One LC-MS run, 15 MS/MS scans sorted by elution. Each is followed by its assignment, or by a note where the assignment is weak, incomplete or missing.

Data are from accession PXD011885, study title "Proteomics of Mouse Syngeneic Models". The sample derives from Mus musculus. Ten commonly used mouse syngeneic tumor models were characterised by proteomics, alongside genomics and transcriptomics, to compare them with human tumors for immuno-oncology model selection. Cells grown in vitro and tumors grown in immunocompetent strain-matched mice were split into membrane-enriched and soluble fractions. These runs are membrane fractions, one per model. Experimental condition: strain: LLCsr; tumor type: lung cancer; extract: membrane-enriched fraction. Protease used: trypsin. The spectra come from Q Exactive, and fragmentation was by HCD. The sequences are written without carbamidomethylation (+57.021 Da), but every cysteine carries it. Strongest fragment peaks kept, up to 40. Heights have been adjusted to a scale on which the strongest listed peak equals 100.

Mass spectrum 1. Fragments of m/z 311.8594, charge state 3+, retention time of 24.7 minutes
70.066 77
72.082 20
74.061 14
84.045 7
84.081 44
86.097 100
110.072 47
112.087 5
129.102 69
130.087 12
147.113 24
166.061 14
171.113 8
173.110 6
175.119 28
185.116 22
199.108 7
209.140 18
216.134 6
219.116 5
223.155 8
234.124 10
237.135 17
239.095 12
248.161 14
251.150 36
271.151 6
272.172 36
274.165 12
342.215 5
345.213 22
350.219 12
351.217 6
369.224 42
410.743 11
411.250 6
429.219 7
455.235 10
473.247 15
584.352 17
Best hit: LHVSKPPR
Confidence: 99%
Other contenders: none close
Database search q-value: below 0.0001
Neutral mass: 932.556 Da
Assigned peaks: 86.097: Imm-L/I | 70.066: Imm-P | 110.072: Imm-H | 84.081: Imm-K-NH3 | 369.224: y3 | 251.150: b2 | 272.172: y2 | 175.119: y1 | 185.116: y3²⁺ | 72.082: Imm-V | 209.140: int HV-CO | 237.135: int HV | 584.352: y5 | 274.165: y7³⁺ | 350.219: b3 | 410.743: y7²⁺ | 223.155: a2 | 216.134: int SK | 351.217: y3-H2O | 342.215: y6²⁺ | 112.087: Imm-R-NH3

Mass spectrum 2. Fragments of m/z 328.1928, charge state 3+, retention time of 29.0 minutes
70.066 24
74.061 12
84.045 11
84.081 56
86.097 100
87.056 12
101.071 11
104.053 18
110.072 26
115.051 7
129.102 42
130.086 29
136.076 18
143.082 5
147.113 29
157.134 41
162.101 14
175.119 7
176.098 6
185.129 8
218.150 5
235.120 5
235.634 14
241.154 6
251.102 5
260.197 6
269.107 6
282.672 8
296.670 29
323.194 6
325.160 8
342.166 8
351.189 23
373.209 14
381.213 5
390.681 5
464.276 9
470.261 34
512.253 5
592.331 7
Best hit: RGHLQMLK
Confidence: 99%
Other contenders: none close
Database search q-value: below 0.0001
Neutral mass: 981.557 Da
Assigned peaks: 86.097: Imm-L/I | 84.081: Imm-K-NH3 | 129.102: y1-H2O | 147.113: y1 | 130.086: y1-NH3 | 296.670: b5²⁺ | 110.072: Imm-H | 351.189: b3 | 104.053: Imm-M | 74.061: y1²⁺ | 101.071: Imm-Q | 84.045: Imm-Q-NH3 | 464.276: b4 | 592.331: b5 | 260.197: y2 | 323.194: a3 | 176.098: b3²⁺

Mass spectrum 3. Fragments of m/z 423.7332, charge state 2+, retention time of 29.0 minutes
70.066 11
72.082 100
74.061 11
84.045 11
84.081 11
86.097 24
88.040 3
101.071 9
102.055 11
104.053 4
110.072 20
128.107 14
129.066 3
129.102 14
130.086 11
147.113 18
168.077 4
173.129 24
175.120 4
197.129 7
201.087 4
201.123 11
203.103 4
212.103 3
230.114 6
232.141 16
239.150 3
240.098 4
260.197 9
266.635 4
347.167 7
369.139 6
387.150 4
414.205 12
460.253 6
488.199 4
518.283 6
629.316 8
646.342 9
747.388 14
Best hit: VTQEEIK
Confidence: 85%
Other contenders: none close
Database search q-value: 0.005
Neutral mass: 845.452 Da
Assigned peaks: 72.082: Imm-V | 86.097: Imm-L/I | 173.129: a2 | 147.113: y1 | 747.388: y6 | 129.102: y1-H2O | 201.123: b2 | 84.081: Imm-K-NH3 | 102.055: Imm-E | 84.045: Imm-E-H2O | 130.086: y1-NH3 | 74.061: Imm-T | 260.197: y2 | 646.342: y5 | 101.071: Imm-Q | 629.316: y5-NH3 | 518.283: y4 | 369.139: int QEE-H2O | 230.114: int TQ | 387.150: int QEE | 488.199: int TQEE | 212.103: int TQ-H2O

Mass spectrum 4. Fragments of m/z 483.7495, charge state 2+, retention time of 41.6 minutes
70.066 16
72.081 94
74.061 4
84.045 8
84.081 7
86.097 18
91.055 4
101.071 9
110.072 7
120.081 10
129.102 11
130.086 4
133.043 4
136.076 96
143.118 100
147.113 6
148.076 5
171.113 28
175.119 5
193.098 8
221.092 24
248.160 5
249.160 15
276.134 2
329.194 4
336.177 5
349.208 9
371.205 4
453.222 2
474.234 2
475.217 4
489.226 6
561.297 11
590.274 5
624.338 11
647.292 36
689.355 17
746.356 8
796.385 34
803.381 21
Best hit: AVGDFQTTK
Confidence: 99%
Other contenders: none close
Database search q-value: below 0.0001
Neutral mass: 965.484 Da
Assigned peaks: 143.118: a2 | 72.081: Imm-V | 796.385: y7 | 171.113: b2 | 624.338: y5 | 129.102: y1-H2O | 120.081: Imm-F | 101.071: Imm-Q | 349.208: y3 | 84.045: Imm-Q-NH3 | 84.081: Imm-K-NH3 | 147.113: y1 | 248.160: y2 | 74.061: Imm-T | 130.086: y1-NH3 | 276.134: int FQ
Likely co-fragmented peptide: YGVGTCGPR [z=2] - 175.119: y1 | 221.092: b2 | 329.194: y3 | 489.226: y4 | 590.274: y5 | 647.292: y6 | 803.381: y8

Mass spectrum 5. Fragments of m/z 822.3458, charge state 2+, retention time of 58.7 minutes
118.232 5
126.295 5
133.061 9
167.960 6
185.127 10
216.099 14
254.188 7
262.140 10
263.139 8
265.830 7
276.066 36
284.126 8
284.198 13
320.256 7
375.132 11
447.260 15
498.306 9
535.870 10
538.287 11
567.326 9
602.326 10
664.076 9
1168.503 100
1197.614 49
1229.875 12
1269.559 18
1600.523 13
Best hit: DCVTPNEYTAACSR
Confidence: 60%
Other contenders: none close
Neutral mass: 1642.677 Da
Assigned peaks: 1168.503: y10 | 276.066: b2 | 1269.559: y11 | 375.132: b3

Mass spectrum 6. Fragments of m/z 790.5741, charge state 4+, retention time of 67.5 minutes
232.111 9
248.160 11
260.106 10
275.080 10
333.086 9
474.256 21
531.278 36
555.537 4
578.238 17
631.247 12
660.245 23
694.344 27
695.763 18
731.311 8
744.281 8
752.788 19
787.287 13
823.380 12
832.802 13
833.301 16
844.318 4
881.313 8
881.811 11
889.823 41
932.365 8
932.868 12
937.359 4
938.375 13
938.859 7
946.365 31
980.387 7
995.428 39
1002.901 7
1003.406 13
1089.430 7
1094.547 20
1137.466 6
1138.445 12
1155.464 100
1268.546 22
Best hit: KDKEDDGGEDDDANCNLICGDEYGPETK
Confidence: 99%
Other contenders: none close
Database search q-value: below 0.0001
Neutral mass: 3158.267 Da
Assigned peaks: 1155.464: y10 | 889.823: b16²⁺ | 995.428: y9 | 531.278: y5 | 946.365: b17²⁺ | 694.344: y6 | 660.245: b12²⁺ | 1268.546: y11 | 474.256: y4 | 752.788: b14²⁺ | 695.763: b13²⁺ | 578.238: y10²⁺ | 833.301: b15²⁺ M+1 | 832.802: b15²⁺ | 1003.406: b18²⁺ M+1 | 823.380: y7 | 631.247: b17³⁺ | 1138.445: y10-NH3 | 248.160: y2 | 881.811: b16-NH3²⁺ M+1 | 275.080: int NC | 333.086: int CGD | 881.313: b16-NH3²⁺ | 731.311: b6 | 744.281: b14-NH3²⁺ | 1089.430: b10 | 1002.901: b18²⁺ | 1137.466: y10-H2O | 555.537: b15³⁺ | 937.359: b17-H2O²⁺

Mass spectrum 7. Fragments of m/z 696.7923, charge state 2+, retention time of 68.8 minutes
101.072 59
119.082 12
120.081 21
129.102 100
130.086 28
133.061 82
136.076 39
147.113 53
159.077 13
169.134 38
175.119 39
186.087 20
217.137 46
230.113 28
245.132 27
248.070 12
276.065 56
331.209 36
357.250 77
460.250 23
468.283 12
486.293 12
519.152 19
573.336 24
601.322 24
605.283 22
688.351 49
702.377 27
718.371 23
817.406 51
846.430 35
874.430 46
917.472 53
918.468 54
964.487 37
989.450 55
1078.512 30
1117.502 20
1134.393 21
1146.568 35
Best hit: DCQDWSDEPIK
Confidence: 99%
Other contenders: none close
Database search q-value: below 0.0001
Neutral mass: 1391.570 Da
Assigned peaks: 129.102: y1-H2O | 357.250: y3 | 101.072: Imm-Q | 276.065: b2 | 989.450: y8 | 147.113: y1 | 688.351: y6 | 874.430: y7 | 130.086: y1-NH3 | 601.322: y5 | 519.152: b4 | 486.293: y4 | 468.283: y4-H2O | 248.070: a2

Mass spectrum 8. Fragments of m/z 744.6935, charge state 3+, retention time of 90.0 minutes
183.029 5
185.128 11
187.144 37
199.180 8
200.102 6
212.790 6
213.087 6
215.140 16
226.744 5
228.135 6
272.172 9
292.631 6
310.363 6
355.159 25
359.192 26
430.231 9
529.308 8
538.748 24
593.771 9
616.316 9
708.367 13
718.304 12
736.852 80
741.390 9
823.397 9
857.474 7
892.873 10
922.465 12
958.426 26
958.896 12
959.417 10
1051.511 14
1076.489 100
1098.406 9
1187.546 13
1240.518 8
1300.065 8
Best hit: TLAQAMLNNAQPEQYEAPDK
Confidence: 90%
Other contenders: none close
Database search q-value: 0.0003
Neutral mass: 2231.059 Da
Assigned peaks: 1076.489: y9 | 187.144: a2 | 359.192: y3 | 355.159: int QPE | 538.748: y9²⁺ | 215.140: b2 | 718.304: int PEQYEA | 593.771: y10-H2O²⁺ | 616.316: b6 | 430.231: y4

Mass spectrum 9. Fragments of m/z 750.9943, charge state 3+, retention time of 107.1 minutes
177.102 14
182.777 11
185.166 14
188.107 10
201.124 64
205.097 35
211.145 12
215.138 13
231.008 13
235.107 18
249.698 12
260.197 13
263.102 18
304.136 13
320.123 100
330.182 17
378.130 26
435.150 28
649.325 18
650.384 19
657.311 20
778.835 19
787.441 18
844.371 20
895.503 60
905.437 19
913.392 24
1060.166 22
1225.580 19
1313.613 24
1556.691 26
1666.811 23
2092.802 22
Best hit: FGDFDIEDSDYCHLNYLK
Confidence: 90%
Other contenders: none close
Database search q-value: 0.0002
Neutral mass: 2249.961 Da
Assigned peaks: 320.123: b3 | 205.097: b2 | 435.150: int GDFD | 378.130: int DFD | 1556.691: y12 | 650.384: y5 | 1225.580: y9 | 778.835: y12²⁺ | 787.441: y6 | 177.102: a2 | 260.197: y2

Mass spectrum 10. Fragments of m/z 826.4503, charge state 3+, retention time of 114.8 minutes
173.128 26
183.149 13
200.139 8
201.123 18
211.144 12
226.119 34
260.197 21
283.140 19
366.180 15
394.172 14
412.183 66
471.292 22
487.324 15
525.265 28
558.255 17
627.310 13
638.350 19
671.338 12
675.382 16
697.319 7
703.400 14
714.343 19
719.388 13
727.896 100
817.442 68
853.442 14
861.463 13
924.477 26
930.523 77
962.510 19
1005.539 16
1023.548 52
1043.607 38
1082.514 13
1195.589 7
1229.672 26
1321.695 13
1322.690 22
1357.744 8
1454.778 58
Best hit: GIEGAQASPLVPGAGEIINTDNIIK
Confidence: 99%
Other contenders: none close
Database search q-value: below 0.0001
Neutral mass: 2476.329 Da
Assigned peaks: 727.896: y14²⁺ | 930.523: y8 | 817.442: y7 | 412.183: int PGAGE | 1454.778: y14 | 1023.548: b11 | 1043.607: y9 | 226.119: int PGA | 525.265: int PGAGEI | 1229.672: y11 | 924.477: b10 | 260.197: y2 | 714.343: b8 | 283.140: int PGAG | 1005.539: b11-H2O | 487.324: y4 | 703.400: y6 | 627.310: b7 | 183.149: int PL-CO | 719.388: y14-NH3²⁺ | 211.144: int PL | 1357.744: y13 | 697.319: b8-NH3
Likely co-fragmented peptide: TVEPYVTWGFPNLK [z=2] - 201.123: b2 | 471.292: y4 | 675.382: y6 | 861.463: y7 | 962.510: y8 | 1321.695: y11

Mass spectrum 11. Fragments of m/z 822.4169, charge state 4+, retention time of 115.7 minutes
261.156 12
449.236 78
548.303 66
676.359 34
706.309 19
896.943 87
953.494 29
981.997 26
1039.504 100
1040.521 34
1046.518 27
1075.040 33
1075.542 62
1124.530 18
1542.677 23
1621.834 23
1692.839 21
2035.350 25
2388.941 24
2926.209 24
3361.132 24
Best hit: IDVKEELLESEEHLQLGEGVDTFQVSTNK
Confidence: 90%
Other contenders: none close
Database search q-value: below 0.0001
Neutral mass: 3285.638 Da
Assigned peaks: 1039.504: y9 | 896.943: b15²⁺ | 449.236: y4 | 548.303: y5 | 1075.542: b19²⁺ M+1 | 676.359: y6 | 1075.040: b19²⁺ | 953.494: b16²⁺ | 1046.518: b18²⁺ | 981.997: b17²⁺ | 261.156: y2

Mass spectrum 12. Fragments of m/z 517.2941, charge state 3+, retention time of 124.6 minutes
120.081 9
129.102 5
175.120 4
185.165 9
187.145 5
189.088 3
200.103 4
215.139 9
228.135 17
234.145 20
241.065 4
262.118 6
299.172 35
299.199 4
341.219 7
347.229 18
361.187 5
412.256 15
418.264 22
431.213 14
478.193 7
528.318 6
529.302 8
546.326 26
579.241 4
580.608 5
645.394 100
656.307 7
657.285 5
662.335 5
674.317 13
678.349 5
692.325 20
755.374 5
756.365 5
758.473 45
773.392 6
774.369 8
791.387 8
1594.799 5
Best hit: unidentified
Neutral mass: 1548.860 Da

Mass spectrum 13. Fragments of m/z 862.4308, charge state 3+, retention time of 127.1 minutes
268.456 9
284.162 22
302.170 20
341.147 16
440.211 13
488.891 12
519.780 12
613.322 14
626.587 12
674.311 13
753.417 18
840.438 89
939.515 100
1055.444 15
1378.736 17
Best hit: TSLLSELCSESPENVVSTTGFSIK
Confidence: 60%
Other contenders: none close
Neutral mass: 2584.271 Da
Assigned peaks: 939.515: y9 | 840.438: y8 | 284.162: b3-H2O | 302.170: b3 | 753.417: y7 | 1378.736: y13 | 341.147: int PEN | 613.322: b6-H2O | 440.211: int PENV

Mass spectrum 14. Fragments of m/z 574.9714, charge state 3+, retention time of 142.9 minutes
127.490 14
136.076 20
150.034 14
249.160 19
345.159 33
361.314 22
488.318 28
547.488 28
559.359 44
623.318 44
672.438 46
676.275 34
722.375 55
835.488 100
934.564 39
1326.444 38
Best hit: CALMEALVLVSNQFK
Confidence: 90%
Other contenders: none close
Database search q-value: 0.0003
Neutral mass: 1721.892 Da
Assigned peaks: 722.375: y6 | 623.318: y5 | 676.275: b6 | 345.159: b3

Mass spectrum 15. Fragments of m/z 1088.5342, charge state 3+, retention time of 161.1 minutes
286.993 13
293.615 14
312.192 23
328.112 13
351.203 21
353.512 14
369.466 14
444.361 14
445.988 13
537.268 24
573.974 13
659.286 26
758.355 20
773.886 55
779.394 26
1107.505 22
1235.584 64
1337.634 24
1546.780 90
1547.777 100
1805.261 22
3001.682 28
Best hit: EESLAEVVCLEMVDLPLTGAQAELEGEFGK
Confidence: 60%
Other contenders: none close
Neutral mass: 3262.581 Da
Assigned peaks: 1547.777: y15 M+1 | 1546.780: y15 | 1235.584: y12 | 773.886: y15²⁺ | 659.286: b6 | 779.394: y7 | 537.268: y5 | 312.192: int PLT | 351.203: y3 | 758.355: b7 | 328.112: b3-H2O